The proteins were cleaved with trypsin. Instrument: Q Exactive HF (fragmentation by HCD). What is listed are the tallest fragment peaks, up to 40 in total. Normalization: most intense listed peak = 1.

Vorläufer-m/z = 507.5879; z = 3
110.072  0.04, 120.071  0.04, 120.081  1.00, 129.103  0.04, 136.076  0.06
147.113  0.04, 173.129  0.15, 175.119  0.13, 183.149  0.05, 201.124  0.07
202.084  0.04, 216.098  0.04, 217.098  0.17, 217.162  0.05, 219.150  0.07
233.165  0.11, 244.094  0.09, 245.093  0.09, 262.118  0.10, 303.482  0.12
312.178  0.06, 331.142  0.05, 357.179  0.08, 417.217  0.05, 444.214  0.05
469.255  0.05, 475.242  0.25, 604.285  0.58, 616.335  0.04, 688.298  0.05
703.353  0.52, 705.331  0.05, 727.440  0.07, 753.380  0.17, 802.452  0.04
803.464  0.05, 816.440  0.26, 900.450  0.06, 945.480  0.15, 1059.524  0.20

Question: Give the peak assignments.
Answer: {"y1": 175.119, "y2": 312.178, "y3": 475.242, "y4": 604.285, "y5": 703.353, "y6": 816.440, "y7": 945.480, "y8": 1059.524, "b2": 262.118, "b2-NH3": 245.093, "b3-H2O": 331.142, "b6-NH3": 688.298, "b8-NH3": 900.450, "internal-SL-CO": 173.129, "internal-SL": 201.124, "internal-NS": 202.084, "internal-NE-CO": 216.098, "internal-NE": 244.094, "internal-LNE": 357.179, "H immonium": 110.072, "F immonium": 120.081, "Y immonium": 136.076}

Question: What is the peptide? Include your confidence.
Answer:
  FNSLNELVEYHR	very strong

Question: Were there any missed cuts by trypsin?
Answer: No site was missed.